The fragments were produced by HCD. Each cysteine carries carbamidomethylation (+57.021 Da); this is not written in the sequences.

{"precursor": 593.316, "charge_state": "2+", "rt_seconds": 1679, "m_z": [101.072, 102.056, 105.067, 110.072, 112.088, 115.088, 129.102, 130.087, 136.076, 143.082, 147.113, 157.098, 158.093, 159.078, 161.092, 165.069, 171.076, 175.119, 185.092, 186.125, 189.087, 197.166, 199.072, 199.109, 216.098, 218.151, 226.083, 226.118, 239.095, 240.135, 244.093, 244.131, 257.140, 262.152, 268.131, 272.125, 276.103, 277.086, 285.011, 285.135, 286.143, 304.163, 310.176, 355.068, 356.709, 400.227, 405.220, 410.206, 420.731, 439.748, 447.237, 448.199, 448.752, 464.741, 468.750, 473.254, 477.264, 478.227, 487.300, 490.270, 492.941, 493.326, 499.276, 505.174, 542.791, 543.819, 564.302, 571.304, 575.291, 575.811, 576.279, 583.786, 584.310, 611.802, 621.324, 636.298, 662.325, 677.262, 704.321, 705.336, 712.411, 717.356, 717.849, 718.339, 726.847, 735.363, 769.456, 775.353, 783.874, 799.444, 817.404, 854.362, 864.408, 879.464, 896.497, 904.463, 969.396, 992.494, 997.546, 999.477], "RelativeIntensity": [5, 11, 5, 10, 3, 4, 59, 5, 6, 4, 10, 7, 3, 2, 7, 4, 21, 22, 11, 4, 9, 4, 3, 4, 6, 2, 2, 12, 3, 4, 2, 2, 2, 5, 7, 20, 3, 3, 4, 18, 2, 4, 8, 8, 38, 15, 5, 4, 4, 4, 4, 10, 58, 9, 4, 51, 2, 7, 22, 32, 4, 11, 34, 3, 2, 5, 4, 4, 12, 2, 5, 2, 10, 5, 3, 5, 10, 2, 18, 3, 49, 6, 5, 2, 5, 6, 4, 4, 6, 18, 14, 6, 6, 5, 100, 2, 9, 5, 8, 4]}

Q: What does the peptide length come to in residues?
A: Residues: 11.

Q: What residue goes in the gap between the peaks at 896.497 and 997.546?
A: The peaks are 101.049 apart, matching threonine (T) with residue mass 101.048.

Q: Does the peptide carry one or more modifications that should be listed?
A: No.

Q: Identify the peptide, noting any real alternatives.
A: TSTPSPQPSKR
P(correct): 99%

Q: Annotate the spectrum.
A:
mz,ion
101.072,imm. Q
112.088,imm. R-NH3
157.098,int. PS-CO
158.093,y1-NH3
161.092,a2
171.076,b2-H2O
175.119,y1
185.092,int. PS
189.087,b2
199.109,int. TP
226.118,int. PQ
268.131,int. STP-H2O
272.125,b3-H2O
286.143,int. STP
356.709,y6++
400.227,y7++
410.206,int. PSPQ
439.748,y8-H2O++
448.752,y8++
487.300,y4
490.270,y9-H2O++
499.276,y9++
542.791,y10++
584.310,precursor-H2O++
712.411,y6
799.444,y7
879.464,y8-NH3
896.497,y8
997.546,y9

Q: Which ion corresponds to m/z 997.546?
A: At m/z 997.546: y9, corresponding to the last 9 residues (TPSPQPSKR), charge 1+.